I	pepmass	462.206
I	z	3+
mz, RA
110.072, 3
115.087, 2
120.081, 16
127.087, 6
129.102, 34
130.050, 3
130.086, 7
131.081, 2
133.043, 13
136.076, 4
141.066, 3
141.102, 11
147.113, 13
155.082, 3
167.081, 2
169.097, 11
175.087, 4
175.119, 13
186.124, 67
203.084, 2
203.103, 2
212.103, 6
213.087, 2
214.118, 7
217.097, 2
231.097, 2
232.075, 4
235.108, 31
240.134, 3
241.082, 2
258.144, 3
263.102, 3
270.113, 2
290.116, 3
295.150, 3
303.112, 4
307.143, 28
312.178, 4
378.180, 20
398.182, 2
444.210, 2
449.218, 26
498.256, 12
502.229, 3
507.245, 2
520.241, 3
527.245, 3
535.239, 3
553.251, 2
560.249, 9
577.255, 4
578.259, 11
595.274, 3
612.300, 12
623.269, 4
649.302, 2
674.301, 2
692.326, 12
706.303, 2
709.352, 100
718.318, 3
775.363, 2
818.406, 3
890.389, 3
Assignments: 120.08 imm F | 129.10 y1-H2O | 130.09 y1-NH3 | 133.04 imm C(cam) | 147.11 y1 | 235.11 a2 | 263.10 b2 | 290.12 y2-NH3 | 303.11 internal-AAC[Carbamidomethyl] | 307.14 y2 | 378.18 y3 | 444.21 internal-KEEG | 449.22 y4 | 502.23 b4-H2O | 520.24 b4 | 560.25 y5-H2O | 578.26 y5 | 706.30 b6 | 718.32 y7-H2O
Candidate: DFKEEGTEAAC[Carbamidomethyl]K (prob. 0.99)
PTMs: carbamidomethylation on C11
Formula: C57H89N15O23S
Monoisotopic mass: 1383.5976 Da
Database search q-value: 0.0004
Precursor neutral mass: 1383.596 Da

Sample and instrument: Species listed for the study: Spodoptera frugiperda and Trichoplusia ni. Recorded for this sample: strain: Sf21; material: cells; extract: tryptic peptides, high pH reversed-phase prefractionated; method: MaxQuant Andromeda peak list, HCD FTMS. The protein sample was treated with trypsin for digestion. The software merged each recognised isotope cluster into one peak at charge 1.